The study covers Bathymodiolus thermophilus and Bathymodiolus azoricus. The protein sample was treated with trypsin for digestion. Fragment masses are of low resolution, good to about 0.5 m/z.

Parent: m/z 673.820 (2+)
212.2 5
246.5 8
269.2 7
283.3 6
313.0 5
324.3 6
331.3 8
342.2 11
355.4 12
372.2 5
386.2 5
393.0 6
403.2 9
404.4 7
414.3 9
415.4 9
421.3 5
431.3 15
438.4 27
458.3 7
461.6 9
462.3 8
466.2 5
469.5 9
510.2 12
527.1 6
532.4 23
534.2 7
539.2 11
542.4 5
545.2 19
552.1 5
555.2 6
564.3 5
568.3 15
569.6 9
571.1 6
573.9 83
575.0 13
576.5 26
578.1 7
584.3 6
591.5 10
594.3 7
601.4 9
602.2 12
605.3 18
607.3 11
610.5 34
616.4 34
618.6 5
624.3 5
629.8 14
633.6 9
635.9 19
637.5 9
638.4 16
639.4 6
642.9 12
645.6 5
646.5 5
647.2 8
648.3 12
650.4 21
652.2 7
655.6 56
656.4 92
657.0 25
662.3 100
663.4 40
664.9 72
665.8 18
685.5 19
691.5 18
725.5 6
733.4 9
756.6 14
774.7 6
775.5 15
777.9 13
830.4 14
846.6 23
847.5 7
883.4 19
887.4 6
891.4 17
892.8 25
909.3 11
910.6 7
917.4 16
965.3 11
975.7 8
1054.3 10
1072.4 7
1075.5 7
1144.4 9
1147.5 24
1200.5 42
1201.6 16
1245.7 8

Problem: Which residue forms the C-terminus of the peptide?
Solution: K, that is, lysine.

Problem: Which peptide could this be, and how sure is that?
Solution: AEGNEAISHYQK (99%)

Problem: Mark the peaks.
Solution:
  438.4 y3+
  662.3 y5+
  775.5 y6+
  846.6 y7+
  975.7 y8+
  573.9 y10++
  638.4 y11++
  372.2 b4+
  685.5 b7+
  1200.5 b11+
  421.3 y3-NH3+
  555.2 b6-NH3+
  891.4 b9-H2O+
  664.9 p-H2O++
  663.4 y5+ isotope
  847.5 y7+ isotope
  1201.6 b11+ isotope